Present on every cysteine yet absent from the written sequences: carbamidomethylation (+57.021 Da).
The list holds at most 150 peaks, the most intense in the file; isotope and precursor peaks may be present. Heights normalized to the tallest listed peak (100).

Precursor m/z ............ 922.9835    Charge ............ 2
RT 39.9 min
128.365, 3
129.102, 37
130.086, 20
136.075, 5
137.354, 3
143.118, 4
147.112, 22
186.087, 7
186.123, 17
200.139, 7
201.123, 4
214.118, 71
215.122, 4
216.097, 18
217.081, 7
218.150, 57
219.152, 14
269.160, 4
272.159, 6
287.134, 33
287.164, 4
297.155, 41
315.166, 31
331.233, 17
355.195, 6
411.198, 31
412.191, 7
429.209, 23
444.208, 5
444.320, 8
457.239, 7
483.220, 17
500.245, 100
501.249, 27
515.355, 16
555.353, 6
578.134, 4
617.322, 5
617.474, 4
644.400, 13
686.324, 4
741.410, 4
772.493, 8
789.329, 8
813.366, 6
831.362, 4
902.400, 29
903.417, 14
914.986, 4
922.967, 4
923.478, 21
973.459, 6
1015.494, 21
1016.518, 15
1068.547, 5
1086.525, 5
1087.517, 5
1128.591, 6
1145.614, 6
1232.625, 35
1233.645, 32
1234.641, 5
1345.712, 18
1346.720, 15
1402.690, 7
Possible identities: {"[Carbamyl]-GITNALSEEDKEALIAK": "99%"}
Modifications: carbamylation on the N-terminus; Elemental formula: C78H133N21O30; Calculated mass: 1843.9527 Da; Backbone bonds with an ion: 13 of 16; From protein: Bifunctional glutamate/proline--tRNA ligase (EPRS1, P07814); Measured neutral mass: 1843.952 Da; Order not shown by the fragments: G1-I2, E8-D10
Matched peaks: 129.102 y1-H2O+, 130.086 y1-NH3+, 147.112 y1+, 186.087 internal NA, 186.123 a2+, 200.139 y2-H2O+, 201.123 y2-NH3+, 214.118 b2+, 215.122 b2+ iso1, 216.097 internal TN, 217.081 internal SE, 218.150 y2+, 219.152 y2+ iso1, 272.159 internal ALS, 287.134 internal TNA, 297.155 b3-H2O+, 315.166 b3+, 331.233 y3+, 411.198 b4-H2O+, 429.209 b4+, 444.208 internal DKEA, 444.320 y4+, 483.220 b5-NH3+, 500.245 b5+, 501.249 b5+ iso1, 515.355 y5+, 644.400 y6+, 772.493 y7+, 1145.614 y10+, 1232.625 y11+, 1345.712 y12+, 1346.720 y12+ iso1

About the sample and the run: The biological source of the sample is Homo sapiens. Conditions of this sample: material: lung tissue; clinical group: lung squamous cell carcinoma tumor; method: label-free LC-MS/MS, Q Exactive, basic reversed-phase fractionation; fraction: bRPLC fraction 07. Peptide fragmentation: HCD.